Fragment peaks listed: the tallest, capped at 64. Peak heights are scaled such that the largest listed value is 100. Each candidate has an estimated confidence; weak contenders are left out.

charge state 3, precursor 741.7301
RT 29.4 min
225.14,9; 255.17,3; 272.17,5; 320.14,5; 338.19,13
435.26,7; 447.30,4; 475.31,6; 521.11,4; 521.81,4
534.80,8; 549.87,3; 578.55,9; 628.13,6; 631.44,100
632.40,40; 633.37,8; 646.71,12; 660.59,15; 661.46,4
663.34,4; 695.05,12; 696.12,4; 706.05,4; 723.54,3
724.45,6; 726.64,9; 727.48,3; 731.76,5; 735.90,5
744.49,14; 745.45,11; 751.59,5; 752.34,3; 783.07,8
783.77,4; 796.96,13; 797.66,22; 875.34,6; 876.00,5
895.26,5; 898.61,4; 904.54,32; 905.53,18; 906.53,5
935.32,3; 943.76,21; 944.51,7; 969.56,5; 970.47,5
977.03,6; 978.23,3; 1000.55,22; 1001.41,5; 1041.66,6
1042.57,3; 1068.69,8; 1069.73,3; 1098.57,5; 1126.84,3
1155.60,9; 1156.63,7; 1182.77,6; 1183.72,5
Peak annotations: [(272.17, "y2"), (435.26, "y3"), (744.49, "y6"), (904.54, "y7"), (1041.66, "y8"), (1098.57, "y9"), (549.87, "y9 2+"), (1155.60, "y10"), (578.55, "y10 2+"), (663.34, "y12 2+"), (943.76, "y17 2+"), (225.14, "b2"), (338.19, "b3"), (475.31, "b4"), (898.61, "b8"), (969.56, "b9"), (534.80, "b10 2+"), (1182.77, "b12"), (660.59, "b13 2+"), (895.26, "b17 2+"), (255.17, "y2-NH3"), (447.30, "a4"), (631.44, "y5 or b5"), (796.96, "y15 2+ or b15 2+"), (905.53, "y7 iso1"), (1042.57, "y8 iso1"), (1156.63, "y10 iso1"), (1183.72, "b12 iso1")]
Hits:
#1 SHIHRPGIAVGGHC[Carbamidomethyl]IPVYPR (near certain)
Modifications: carbamidomethylation on C14
Chemical formula: C99H155N33O24S
Calculated monoisotopic mass: 2222.1643 Da
Precursor mass error: +1.9 ppm
Bond coverage: 12 of 19
Protein: Nucleotide sugar dehydrogenase (H641_03702, U1GK67)
Protein positions: 261-280
Precursor neutral mass: 2222.168 Da

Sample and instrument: The sample was prepared from Cutibacterium granulosum DSM 20700. Proteins were subjected to digestion with trypsin. Acquisition details: instrument Orbitrap Fusion Lumos, fragmentation CID. Fragment tolerance: 0.5 m/z.